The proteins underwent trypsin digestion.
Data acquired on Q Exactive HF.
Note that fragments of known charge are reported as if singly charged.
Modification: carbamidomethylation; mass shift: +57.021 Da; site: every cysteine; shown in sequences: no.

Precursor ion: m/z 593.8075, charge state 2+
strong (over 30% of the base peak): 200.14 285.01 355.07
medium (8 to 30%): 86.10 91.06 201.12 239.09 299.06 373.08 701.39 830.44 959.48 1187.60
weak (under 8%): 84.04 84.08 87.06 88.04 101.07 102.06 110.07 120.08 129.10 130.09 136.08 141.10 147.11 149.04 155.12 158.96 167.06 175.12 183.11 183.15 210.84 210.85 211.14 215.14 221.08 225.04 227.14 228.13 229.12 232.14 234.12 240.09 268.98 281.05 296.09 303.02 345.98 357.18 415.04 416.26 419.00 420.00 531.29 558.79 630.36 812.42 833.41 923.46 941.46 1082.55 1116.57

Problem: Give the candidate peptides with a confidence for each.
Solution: NIEEAVDALGR - 99%

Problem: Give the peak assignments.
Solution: 175.12 y1; 232.14 y2; 416.26 y4; 531.29 y5; 630.36 y6; 701.39 y7; 830.44 y8; 959.48 y9; 228.13 b2; 357.18 b3; 812.42 y8-H2O; 941.46 y9-H2O; 87.06 a1; 200.14 a2; 84.04 immonium E-H2O; 86.10 immonium L/I; 88.04 immonium D; 102.06 immonium E

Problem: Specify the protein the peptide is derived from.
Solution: Replication factor C large subunit (rfcL, A0A2K5ASY7), residues 231 to 241.

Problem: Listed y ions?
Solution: y1, y2, y4, y5, y6, y7, y8 and y9.

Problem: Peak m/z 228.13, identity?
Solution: Ion b2 is the peak at m/z 228.13: the first 2 residues (NI), charge 1+.